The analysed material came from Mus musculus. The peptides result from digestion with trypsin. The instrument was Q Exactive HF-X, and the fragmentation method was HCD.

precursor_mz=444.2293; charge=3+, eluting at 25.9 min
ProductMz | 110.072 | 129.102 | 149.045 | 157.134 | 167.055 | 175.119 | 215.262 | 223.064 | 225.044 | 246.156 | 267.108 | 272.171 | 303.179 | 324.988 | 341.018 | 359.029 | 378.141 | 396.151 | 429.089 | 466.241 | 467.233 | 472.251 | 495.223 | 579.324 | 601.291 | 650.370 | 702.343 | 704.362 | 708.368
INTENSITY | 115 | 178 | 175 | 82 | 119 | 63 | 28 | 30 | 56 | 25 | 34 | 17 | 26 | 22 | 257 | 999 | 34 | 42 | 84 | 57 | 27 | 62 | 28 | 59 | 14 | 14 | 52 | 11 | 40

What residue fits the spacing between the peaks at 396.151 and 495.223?
Between the peaks lies a gap of 99.072, matching valine (V), for which the residue mass is 99.068.

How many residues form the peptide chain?
The peptide is 10 residues long.

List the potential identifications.
HEEVKELYQR (confidence 99%)

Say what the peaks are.
y1 (175.12); y2 (303.18); y3 (466.24); y4 (579.32); y5 (708.37); b2 (267.11); b3 (396.15); b4 (495.22); b3-H2O (378.14); H immonium (110.07)